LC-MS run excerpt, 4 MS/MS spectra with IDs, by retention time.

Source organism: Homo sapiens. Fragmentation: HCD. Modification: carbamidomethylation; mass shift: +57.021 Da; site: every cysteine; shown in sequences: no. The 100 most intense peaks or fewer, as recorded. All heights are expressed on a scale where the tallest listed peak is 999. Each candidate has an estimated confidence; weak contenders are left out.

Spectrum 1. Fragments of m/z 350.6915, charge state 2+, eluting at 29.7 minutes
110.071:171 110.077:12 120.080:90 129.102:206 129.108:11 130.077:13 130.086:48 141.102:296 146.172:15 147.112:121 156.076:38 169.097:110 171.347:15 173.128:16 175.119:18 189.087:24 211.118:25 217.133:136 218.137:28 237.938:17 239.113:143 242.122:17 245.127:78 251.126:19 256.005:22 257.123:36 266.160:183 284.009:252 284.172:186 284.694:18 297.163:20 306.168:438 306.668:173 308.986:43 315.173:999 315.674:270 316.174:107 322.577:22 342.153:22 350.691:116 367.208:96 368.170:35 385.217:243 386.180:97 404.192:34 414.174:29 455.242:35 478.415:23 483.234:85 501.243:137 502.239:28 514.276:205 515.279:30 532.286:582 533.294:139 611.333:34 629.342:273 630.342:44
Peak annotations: y5++ (315.173), y4 (532.286), y5-H2O++ (306.168), a2 (141.102), y5 (629.342), y5++ iso1 (315.674), y3 (385.217), y1-H2O (129.102), y4-H2O (514.276), y2 (284.172), y2-H2O (266.160), y5-H2O++ iso1 (306.668), immonium H (110.071), TH internal (239.113), y4 iso1 (533.294), PF-CO internal (217.133), y1 (147.112), precursor++ (350.691), b2 (169.097), y5++ iso2 (316.174), FTH internal (386.180), y3-H2O (367.208), immonium F (120.080), PFTH internal (483.234), PF internal (245.127), y1-NH3 (130.086), y5 iso1 (630.342), FTH-H2O internal (368.170), y5-H2O (611.333), y4-H2O iso1 (515.279), PF-CO internal iso1 (218.137), TH-CO internal (211.118)
Proposed sequence: APFTHK, 99%

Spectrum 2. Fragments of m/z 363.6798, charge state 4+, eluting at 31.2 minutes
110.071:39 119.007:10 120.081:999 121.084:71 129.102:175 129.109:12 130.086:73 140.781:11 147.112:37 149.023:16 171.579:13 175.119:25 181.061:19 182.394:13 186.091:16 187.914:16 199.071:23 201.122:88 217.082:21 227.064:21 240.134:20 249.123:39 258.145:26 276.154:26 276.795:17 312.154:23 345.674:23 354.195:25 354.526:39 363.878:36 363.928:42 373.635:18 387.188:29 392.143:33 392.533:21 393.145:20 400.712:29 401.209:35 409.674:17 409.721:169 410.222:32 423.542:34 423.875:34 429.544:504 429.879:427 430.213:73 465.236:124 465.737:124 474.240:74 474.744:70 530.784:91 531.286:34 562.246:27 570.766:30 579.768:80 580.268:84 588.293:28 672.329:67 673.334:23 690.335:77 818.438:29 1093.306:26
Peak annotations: immonium F (120.081), y1-H2O (129.102), y6++ (409.721), y7-H2O++ (465.236), y7-H2O++ iso1 (465.737), y8++ (530.784), b9-NH3++ (580.268), b9-H2O++ (579.768), y5 (690.335), y7++ (474.240), y1-NH3 (130.086), immonium F iso1 (121.084), y7++ iso1 (474.744), y5-H2O (672.329), a2 (249.123), y1 (147.112), y6-NH3++ (401.209), y8++ iso1 (531.286), b3 (392.143), y6++ iso1 (410.222), y6 (818.438), y3-H2O (387.188), y6-H2O++ (400.712), y9++ (588.293), y2-H2O (258.145), y2 (276.154), y8+++ (354.195), y5++ (345.674), y5-H2O iso1 (673.334), y9+++ (392.533)
Proposed sequence: FEDLEKEREEK, 99%

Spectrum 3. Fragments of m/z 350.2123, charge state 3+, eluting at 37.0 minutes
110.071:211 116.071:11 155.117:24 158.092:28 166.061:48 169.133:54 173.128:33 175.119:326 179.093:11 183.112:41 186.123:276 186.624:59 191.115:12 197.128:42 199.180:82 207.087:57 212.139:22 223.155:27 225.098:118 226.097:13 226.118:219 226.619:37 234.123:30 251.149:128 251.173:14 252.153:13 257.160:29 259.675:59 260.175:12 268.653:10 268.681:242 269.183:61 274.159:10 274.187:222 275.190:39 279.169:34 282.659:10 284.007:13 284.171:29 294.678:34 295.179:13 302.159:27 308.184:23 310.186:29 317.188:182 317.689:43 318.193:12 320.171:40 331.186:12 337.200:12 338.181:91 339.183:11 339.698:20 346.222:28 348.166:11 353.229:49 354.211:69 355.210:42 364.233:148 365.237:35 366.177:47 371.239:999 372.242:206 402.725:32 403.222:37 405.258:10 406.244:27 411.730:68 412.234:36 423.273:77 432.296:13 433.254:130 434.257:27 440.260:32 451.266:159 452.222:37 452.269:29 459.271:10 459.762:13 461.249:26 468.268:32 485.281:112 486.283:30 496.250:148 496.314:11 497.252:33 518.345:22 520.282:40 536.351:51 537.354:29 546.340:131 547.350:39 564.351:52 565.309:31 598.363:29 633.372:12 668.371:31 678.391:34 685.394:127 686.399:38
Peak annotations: y3 (371.239), y1 (175.119), y3++ (186.123), y2 (274.187), immonium H (110.071), y3 iso1 (372.242), b4 (451.266), b3 (364.233), b5-H2O (546.340), b4-H2O (433.254), IH internal (251.149), y6 (685.394), HS internal (225.098), y4 (485.281), IHS internal (338.181), a2 (199.180), a4 (423.273), y3-NH3 (354.211), y7++ (411.730), y3++ iso1 (186.624), HS-H2O internal (207.087), PV-CO internal (169.133), b5 (564.351), a5 (536.351), y3-H2O (353.229), PV internal (197.128), IHS-H2O internal (320.171), y2 iso1 (275.190), y6 iso1 (686.399), y7-NH3++ (403.222), HSLN internal (452.222), y7++ iso1 (412.234), b3 iso1 (365.237), b6 (678.391), y8++ (468.268), y7-H2O++ (402.725), y6-NH3 (668.371), y4 iso1 (486.283), y5 (598.363), y2-NH3 (257.160), b4 iso1 (452.269), a5 iso1 (537.354), b3-H2O (346.222), y1-NH3 (158.092), IH-CO internal (223.155), b4-H2O iso1 (434.257), b6++ (339.698), IH internal iso1 (252.153), y8-NH3++ (459.762), b6-NH3++ (331.186), IHS internal iso1 (339.183), y8-H2O++ (459.271)
Proposed sequence: LIHSLNPVR, 99%

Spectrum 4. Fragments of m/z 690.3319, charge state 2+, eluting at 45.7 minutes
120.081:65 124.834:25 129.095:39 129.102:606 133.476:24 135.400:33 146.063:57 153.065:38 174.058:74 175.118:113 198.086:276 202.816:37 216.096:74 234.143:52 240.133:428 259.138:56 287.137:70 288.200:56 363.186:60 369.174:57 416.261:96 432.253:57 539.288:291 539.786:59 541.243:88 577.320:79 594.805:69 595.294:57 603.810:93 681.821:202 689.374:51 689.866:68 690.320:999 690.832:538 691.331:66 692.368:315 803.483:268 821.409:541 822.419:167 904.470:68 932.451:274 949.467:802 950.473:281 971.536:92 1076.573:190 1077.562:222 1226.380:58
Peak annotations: y7 (949.467), y6 (821.409), y5 (692.368), y8++ (539.288), y7 iso1 (950.473), y7-NH3 (932.451), y8 (1077.562), precursor-NH3++ (681.821), y6 iso1 (822.419), y1 (175.118), y3 (416.261), y9++ (603.810), b4-H2O (541.243), b1 (174.058), y9-H2O++ (594.805), immonium F (120.081), y8++ iso1 (539.786), a1 (146.063), y9-NH3++ (595.294), y2 (288.200)
Proposed sequence: (+42.01)-MEKQEFEQLR, 99%